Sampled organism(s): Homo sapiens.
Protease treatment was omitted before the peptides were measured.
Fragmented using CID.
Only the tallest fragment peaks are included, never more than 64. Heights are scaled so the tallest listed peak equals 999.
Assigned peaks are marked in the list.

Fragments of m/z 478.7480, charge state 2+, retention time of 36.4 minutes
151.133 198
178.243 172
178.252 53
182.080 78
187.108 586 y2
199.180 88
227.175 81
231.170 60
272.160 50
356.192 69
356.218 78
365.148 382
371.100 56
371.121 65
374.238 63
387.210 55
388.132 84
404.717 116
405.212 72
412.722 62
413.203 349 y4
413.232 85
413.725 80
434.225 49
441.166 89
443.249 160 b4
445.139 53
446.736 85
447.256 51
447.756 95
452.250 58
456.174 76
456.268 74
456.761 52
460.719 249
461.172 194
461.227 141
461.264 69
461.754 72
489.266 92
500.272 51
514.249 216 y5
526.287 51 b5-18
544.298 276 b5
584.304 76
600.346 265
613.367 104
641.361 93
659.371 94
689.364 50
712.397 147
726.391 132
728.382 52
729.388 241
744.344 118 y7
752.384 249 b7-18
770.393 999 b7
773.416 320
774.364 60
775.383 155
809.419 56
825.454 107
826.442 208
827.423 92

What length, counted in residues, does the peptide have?
Peptide length = 9 residues.

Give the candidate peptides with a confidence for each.
IVTETPEPA (0.98)

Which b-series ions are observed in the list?
b4, b5 and b7.